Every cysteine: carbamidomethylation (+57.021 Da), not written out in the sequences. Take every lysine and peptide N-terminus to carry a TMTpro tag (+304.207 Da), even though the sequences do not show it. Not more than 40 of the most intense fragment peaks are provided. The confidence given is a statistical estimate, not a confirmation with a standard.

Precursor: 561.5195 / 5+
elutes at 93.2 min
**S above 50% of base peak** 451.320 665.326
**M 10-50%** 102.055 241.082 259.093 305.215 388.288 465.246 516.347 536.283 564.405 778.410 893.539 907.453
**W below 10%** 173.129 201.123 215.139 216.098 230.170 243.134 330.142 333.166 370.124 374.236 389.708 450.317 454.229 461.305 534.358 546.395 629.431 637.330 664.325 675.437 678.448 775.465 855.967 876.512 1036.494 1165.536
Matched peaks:
451.32 → y1 +K
564.41 → y2 +L
678.45 → y3 +N
893.54 → y5 +TN
465.25 → b1 +C
536.28 → b2 +A
665.33 → b3 +E
778.41 → b4 +L
907.45 → b5 +E
1036.49 → b6 +E
1165.54 → b7 +E
855.97 → b9^2+ +LK
546.40 → y2-H2O
775.47 → y4-NH3
876.51 → y5-NH3
637.33 → a3
173.13 → int(TV-CO)
201.12 → int(TV)
215.14 → int(EL-CO)
216.10 → int(TN)
241.08 → int(EE-H2O)
243.13 → int(EL)
259.09 → int(EE)
330.14 → int(TNN)
516.35 → int(KT-H2O)
534.36 → int(KT)
675.44 → int(ELK)
102.06 → imm(E)
305.22 → whole tag
Best match: CAELEEELKTVTNNLK
Conf.: almost certain
Not ruled out: nothing close
Elemental formula: C103[13C]21H210N24[15N]6O39S | Monoisotopic mass: 2802.5619 Da | Explained intensity: 84% | Bond coverage: 12 of 15 | Order not fixed by the main ion series: L8-K9, T10-V11, T12-N13

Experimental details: Species of origin: Mus musculus. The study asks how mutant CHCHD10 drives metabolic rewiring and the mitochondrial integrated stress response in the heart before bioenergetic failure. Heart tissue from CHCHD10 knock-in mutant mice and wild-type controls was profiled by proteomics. Recorded for this sample: material: heart. The protease here was trypsin. Acquisition: HCD on Orbitrap Fusion Lumos.